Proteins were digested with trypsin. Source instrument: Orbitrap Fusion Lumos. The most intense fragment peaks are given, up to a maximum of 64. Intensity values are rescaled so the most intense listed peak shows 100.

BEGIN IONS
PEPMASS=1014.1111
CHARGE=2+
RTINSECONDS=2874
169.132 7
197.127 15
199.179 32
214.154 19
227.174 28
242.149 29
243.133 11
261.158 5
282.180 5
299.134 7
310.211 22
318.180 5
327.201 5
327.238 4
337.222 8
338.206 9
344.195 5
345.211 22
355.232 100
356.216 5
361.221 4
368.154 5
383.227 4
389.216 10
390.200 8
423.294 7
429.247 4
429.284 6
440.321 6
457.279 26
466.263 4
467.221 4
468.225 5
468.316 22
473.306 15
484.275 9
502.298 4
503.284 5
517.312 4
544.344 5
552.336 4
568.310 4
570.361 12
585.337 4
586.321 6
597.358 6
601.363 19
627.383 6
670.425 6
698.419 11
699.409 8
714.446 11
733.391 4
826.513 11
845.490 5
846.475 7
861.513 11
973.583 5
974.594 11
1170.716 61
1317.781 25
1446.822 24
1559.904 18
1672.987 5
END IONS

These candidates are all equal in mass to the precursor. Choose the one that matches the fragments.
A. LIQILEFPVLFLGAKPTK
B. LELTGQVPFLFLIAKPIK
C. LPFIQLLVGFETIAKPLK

The answer is A.

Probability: 99%
Assignments:
m/z 169.132: int(PV-CO)
m/z 197.127: int(PV)
m/z 199.179: a2
m/z 214.154: int(IQ-CO)
m/z 227.174: b2
m/z 242.149: int(IQ)
m/z 243.133: int(LE)
m/z 261.158: int(LF)
m/z 310.211: int(PVL)
m/z 318.180: int(FLG)
m/z 327.201: y3-H2O
m/z 327.238: a3
m/z 337.222: b3-H2O
m/z 338.206: b3-NH3
m/z 344.195: int(FPV)
m/z 345.211: y3
m/z 355.232: b3
m/z 356.216: int(ILE)
m/z 389.216: int(FLGA)
m/z 390.200: int(LEF)
m/z 440.321: a4
m/z 457.279: int(FPVL)
m/z 468.316: b4
m/z 473.306: y4
m/z 484.275: int(QILE)
m/z 503.284: int(ILEF)
m/z 544.344: y5
m/z 570.361: int(PVLFL)
m/z 601.363: y6
m/z 627.383: int(PVLFLG)
m/z 714.446: y7
m/z 861.513: y8
m/z 974.594: y9
m/z 1170.716: y11
m/z 1317.781: y12
m/z 1446.822: y13
m/z 1559.904: y14
m/z 1672.987: y15